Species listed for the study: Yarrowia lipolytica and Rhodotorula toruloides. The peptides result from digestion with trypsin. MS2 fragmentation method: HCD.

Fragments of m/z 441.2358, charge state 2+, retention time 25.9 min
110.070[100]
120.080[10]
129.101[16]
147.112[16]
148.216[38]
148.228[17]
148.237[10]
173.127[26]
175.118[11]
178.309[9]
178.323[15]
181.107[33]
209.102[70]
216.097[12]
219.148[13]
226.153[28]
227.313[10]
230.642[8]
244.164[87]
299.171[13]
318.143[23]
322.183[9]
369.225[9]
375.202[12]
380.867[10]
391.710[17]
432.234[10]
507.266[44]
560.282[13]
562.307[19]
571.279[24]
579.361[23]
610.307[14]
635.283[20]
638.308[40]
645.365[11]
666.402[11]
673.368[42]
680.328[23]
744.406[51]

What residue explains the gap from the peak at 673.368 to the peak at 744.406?
A difference of 71.038 is observed; it matches alanine (A), residue mass 71.037.

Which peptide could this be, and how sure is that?
HALANMPK (0.99)

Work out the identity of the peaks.
y1 at 147.11, y2 at 244.16, y3 at 375.20, y5 at 560.28, y6 at 673.37, y7 at 744.41, b2 at 209.10, b3 at 322.18, b5 at 507.27, b6 at 638.31, y1-H2O at 129.10, y2-H2O at 226.15, a2 at 181.11, a6 at 610.31, precursor-H2O 2+ at 432.23, LAN internal at 299.17, imm. H at 110.07

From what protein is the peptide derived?
BY PROTMAP: gi|647401714|emb|CDR48069.1| RHTO0S16e00606g1_1 [Rhodosporidium toruloides] (FGENESH: predicted gene_9.131, A0A0K3CGU6, Rhodotorula toruloides), residues 178 to 185 (not unique: other genes encoding it, 3).

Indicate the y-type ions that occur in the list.
y1, y2, y3, y5, y6 and y7.

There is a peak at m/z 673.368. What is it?
m/z 673.368 is assigned as y6, that is, the last 6 residues (LANMPK), charge 1+.